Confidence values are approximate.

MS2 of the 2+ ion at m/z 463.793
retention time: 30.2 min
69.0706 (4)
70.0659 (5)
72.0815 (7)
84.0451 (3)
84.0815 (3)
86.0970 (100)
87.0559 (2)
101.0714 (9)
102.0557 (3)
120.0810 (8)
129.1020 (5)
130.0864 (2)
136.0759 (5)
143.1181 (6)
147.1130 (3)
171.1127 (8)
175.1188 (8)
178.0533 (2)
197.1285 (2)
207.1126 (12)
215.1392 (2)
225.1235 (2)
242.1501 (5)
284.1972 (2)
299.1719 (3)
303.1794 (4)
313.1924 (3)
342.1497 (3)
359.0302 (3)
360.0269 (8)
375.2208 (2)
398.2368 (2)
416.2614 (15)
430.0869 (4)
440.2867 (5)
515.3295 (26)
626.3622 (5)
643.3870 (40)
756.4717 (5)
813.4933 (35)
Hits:
* IGIQVLQR (confidence 0.99)
Mods: none
Chemical formula: C41H75N13O11
Monoisotopic mass: 925.5709 Da
Matched intensity: 76%
Bonds covered: 7 of 7
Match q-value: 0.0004
Fragment annotation: 72.0815 -> imm. V, 84.0451 -> imm. Q-NH3, 86.0970 -> imm. L/I, 101.0714 -> imm. Q, 143.1181 -> a2, 171.1127 -> b2, 175.1188 -> y1, 242.1501 -> int IQ, 284.1972 -> b3, 299.1719 -> int GIQ, 303.1794 -> y2, 398.2368 -> int GIQV, 416.2614 -> y3, 515.3295 -> y4, 626.3622 -> y5-NH3, 643.3870 -> y5, 756.4717 -> y6, 813.4933 -> y7

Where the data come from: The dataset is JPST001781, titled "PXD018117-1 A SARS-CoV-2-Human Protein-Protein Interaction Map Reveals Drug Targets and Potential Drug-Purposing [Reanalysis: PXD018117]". The protein sample was treated with trypsin for digestion. MS used: Q Exactive Plus.